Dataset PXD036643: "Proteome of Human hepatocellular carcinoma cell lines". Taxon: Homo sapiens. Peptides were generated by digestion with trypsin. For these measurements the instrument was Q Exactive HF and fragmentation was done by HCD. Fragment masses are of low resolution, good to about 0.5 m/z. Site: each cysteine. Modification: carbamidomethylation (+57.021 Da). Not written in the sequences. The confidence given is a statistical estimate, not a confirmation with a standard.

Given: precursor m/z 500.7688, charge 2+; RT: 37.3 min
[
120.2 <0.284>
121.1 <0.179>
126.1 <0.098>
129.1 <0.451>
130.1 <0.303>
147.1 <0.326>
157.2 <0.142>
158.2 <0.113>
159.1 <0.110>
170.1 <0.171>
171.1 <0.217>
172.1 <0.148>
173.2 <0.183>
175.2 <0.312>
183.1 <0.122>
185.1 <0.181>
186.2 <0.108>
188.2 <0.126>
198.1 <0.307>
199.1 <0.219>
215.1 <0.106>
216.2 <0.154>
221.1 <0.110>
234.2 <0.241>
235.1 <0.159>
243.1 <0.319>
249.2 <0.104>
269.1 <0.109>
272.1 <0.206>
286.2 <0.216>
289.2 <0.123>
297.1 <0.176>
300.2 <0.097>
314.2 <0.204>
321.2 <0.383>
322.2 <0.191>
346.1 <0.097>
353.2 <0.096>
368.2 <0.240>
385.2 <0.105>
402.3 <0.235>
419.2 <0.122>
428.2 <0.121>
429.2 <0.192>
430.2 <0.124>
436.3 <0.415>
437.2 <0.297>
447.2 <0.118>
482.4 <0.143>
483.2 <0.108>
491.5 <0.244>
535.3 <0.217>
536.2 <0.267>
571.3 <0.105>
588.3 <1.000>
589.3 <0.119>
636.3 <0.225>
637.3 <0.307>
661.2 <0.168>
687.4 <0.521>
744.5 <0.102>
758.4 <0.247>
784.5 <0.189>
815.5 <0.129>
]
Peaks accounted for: 175.2 (y1 +R); 289.2 (y2 +N); 402.3 (y3 +L); 588.3 (y4 +W); 687.4 (y5 +V); 758.4 (y6 +A); 129.1 (b2 +AG); 243.1 (b3 +N); 314.2 (b4 +A); 157.2 (y1-H2O); 272.1 (y2-NH3); 297.1 (b4-NH3); 215.1 (a3); 385.2 (y3-NH3 or a5); 159.1 (Imm-W); 589.3 (y4 isotope)
Shortlist:
1) AGNAVWLNR (0.99)
Precursor mass error: -2.0 ppm; Explained intensity: 33%; Backbone bonds with an ion: 7 of 8; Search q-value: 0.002; Species: Homo sapiens; Observed mass: 999.523 Da; Order taken from the database: A1-G2